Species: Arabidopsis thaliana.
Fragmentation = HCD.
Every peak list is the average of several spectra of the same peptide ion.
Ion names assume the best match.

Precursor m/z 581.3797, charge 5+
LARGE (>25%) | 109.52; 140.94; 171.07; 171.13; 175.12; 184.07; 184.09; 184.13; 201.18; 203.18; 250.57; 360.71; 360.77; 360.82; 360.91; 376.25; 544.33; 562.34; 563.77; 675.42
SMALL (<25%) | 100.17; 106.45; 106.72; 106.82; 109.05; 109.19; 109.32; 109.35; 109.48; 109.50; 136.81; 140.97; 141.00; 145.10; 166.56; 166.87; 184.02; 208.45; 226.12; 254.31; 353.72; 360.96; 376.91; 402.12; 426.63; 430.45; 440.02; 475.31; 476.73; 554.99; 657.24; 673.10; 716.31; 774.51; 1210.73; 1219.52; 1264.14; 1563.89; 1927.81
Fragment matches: 175.12 (y1 +R), 376.25 (b1 +[iTRAQ8plex]-A), 475.31 (b2 +V), 562.34 (b3 +S), 675.42 (b4 +L), 774.51 (b5 +V), 544.33 (b3-18)
ID: [iTRAQ8plex]-AVSLVLPQLK[iTRAQ8plex]GK[iTRAQ8plex]LNGIALR, 90%
Modifications: an iTRAQ 8-plex tag on the N-terminus, an iTRAQ 8-plex tag on K10 and an iTRAQ 8-plex tag on K12 | Explained intensity: 18% | Source protein: Glyceraldehyde-3-phosphate dehydrogenase GAPB, chloroplastic (GAPB, P25857) | Species: Arabidopsis thaliana | Residues whose order the peaks leave open: L6-L18